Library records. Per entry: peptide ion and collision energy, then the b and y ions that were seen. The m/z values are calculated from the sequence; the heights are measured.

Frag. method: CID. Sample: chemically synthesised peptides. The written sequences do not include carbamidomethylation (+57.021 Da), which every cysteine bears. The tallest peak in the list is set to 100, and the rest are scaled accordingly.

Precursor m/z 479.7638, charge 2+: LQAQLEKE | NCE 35
148.060 4 y1
242.150 39 b2
276.155 17 y2
313.187 9 b3
405.198 17 y3
406.237 6 b7^2
423.222 15 y7^2
441.246 7 b4
518.282 10 y4
554.330 6 b5
646.341 11 y5
683.372 22 b6
717.378 100 y6
811.467 13 b7
845.436 4 y7

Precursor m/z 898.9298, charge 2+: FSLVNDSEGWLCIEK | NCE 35
276.155 4 y2
348.192 7 b3
389.239 11 y3
447.260 15 b4
549.270 59 y4
561.303 7 b5
662.354 65 y5
676.330 17 b6
725.338 20 y12^2
763.362 7 b7
781.880 28 y13^2
848.433 28 y6
905.455 35 y7
949.426 4 b9
1034.498 28 y8
1121.530 46 y9
1135.505 20 b10
1236.557 37 y10
1248.589 26 b11
1350.599 100 y11
1408.620 9 b12
1449.668 22 y12
1521.704 13 b13
1650.747 9 b14

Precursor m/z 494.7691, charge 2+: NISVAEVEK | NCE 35
228.134 27 b2
315.166 3 b3
375.224 1 y3
414.235 1 b4
437.748 4 y8^2
485.272 14 b5
504.266 2 y4
575.304 10 y5
674.372 8 y6
761.404 100 y7

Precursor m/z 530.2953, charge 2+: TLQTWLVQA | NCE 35
215.139 3 b2
218.114 32 y2
317.182 74 y3
343.198 7 b3
430.266 100 y4
444.245 12 b4
616.345 13 y5
630.325 86 b5
717.393 10 y6
743.409 94 b6
842.477 56 b7
845.452 4 y7
970.536 4 b8

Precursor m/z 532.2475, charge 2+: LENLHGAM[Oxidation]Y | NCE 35
182.081 15 y1
243.134 30 b2
297.621 3 y5^2
304.164 1 b5^2
329.117 31 y2
354.163 1 y6^2
357.177 7 b3
368.193 7 b7^2
400.154 4 y3
411.184 10 y7^2
441.711 100 b8^2
457.175 26 y4
470.261 20 b4
475.705 11 y8^2
594.234 16 y5
607.320 27 b5
664.341 5 b6
707.318 13 y6
735.378 38 b7
821.361 77 y7
882.414 50 b8
950.404 6 y8

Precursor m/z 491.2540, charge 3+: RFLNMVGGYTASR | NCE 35
175.119 2 y1
217.622 2 y4^2
262.151 8 y2
299.153 8 y5^2
327.664 3 y6^2
331.676 14 b5^2
333.188 19 y3
356.175 24 y7^2
381.210 100 b6^2
405.709 14 y8^2
409.721 15 b7^2
417.261 3 b3
434.236 26 y4
438.231 20 b8^2
471.229 3 y9^2
519.763 19 b9^2
531.304 10 b4
570.287 31 b10^2
597.299 21 y5
605.805 13 b11^2
649.322 4 b12^2
654.321 17 y6
662.344 63 b5
711.342 99 y7
761.413 19 b6
810.410 3 y8
818.434 5 b7
875.456 4 b8

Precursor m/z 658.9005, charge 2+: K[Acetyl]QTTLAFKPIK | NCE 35
260.197 5 y2
299.171 28 b2
316.710 2 y5^2
343.198 1 b6^2
357.250 45 y3
400.219 12 b3
408.771 2 y7^2
416.732 83 b7^2
485.345 22 y4
501.267 5 b4
509.818 5 y9^2
529.306 4 b9^2
573.848 4 y10^2
585.848 5 b10^2
614.351 11 b5
632.413 30 y5
685.388 9 b6
703.450 41 y6
816.534 25 y7
832.456 16 b7
917.582 36 y8
960.551 11 b8
1018.630 100 y9
1057.604 2 b9
1146.688 5 y10
1170.688 17 b10

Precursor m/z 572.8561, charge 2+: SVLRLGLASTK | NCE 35
187.108 8 b2
248.160 28 y2
260.160 2 y5^2
300.192 7 b3
313.703 3 b6^2
335.193 41 y3
370.245 4 b7^2
406.230 28 y4
423.264 2 y8^2
449.279 2 b9^2
456.293 30 b4
479.806 36 y9^2
499.803 2 b10^2
519.314 8 y5
529.340 7 y10^2
626.398 15 b6
689.419 28 y7
739.482 48 b7
810.520 100 b8
845.520 10 y8
897.552 73 b9
958.604 24 y9
998.599 78 b10

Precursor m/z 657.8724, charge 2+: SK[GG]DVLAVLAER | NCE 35
294.179 2 y5^2
304.162 11 y2
329.182 4 b5^2
330.177 24 b2
364.701 1 b6^2
375.199 42 y3
386.240 3 y7^2
414.235 2 b7^2
445.204 22 b3
488.283 91 y4
493.287 1 y9^2
506.295 2 b9^2
544.273 41 b4
570.817 10 b10^2
587.351 66 y5
614.356 18 y10^2
728.394 39 b6
771.472 93 y7
827.462 58 b7
870.541 40 y8
940.546 35 b8
985.568 100 y9
1011.583 13 b9
1140.626 10 b10

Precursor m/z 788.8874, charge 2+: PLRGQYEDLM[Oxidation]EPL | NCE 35
229.155 14 y2
358.197 6 y3
367.245 4 b3
422.719 2 b7^2
424.267 2 b4
480.233 3 b8^2
505.233 11 y4
536.775 5 b9^2
552.325 11 b5
610.292 14 b10^2
618.317 12 y5
674.814 100 b11^2
683.819 6 y11^2
715.389 25 b6
723.340 34 b12^2
733.344 7 y6
740.361 26 y12^2
844.431 23 b7
862.386 3 y7
959.458 37 b8
1025.450 6 y8
1072.542 27 b9
1210.530 4 y10
1219.578 33 b10
1348.620 96 b11
1366.631 1 y11

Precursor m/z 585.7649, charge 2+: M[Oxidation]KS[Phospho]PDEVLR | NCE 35
175.119 8 y1
258.661 7 y4^2
270.598 1 b4^2
276.138 37 b2
288.203 10 y2
316.174 2 y5^2
328.111 5 b5^2
364.701 2 y6^2
387.271 22 y3
392.633 2 b6^2
442.167 12 b7^2
443.136 17 b3
448.200 3 y7^2
498.709 5 b8^2
512.247 5 y8^2
516.314 29 y4
540.189 9 b4
631.341 5 y5
655.216 15 b5
728.394 100 y6
784.258 5 b6
883.327 9 b7
895.392 35 y7
996.411 9 b8
1023.487 1 y8

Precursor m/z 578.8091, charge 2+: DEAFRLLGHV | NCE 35
245.077 5 b2
255.145 5 y2
310.145 2 b5^2
312.167 11 y3
316.114 4 b3
347.722 2 y6^2
366.687 3 b6^2
421.256 3 y7^2
423.229 1 b7^2
425.251 5 y4
451.740 3 b8^2
456.774 18 y8^2
463.182 16 b4
520.270 100 b9^2
521.296 38 y9^2
538.335 7 y5
619.283 7 b5
694.436 6 y6
732.367 7 b6
841.504 6 y7
845.452 29 b7
902.473 20 b8
912.541 6 y8
1039.532 4 b9

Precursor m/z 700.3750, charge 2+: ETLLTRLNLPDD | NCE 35
231.098 2 b2
249.072 2 y2
344.182 2 b3
346.124 81 y3
457.266 10 b4
459.209 16 y4
471.274 36 b8^2
527.816 3 b9^2
528.788 3 y9^2
558.313 5 b5
573.251 3 y5
576.343 6 b10^2
585.330 5 y10^2
633.856 17 b11^2
635.854 2 y11^2
686.336 5 y6
714.414 5 b6
827.499 8 b7
842.437 5 y7
941.541 17 b8
943.484 11 y8
1054.625 100 b9
1056.568 24 y9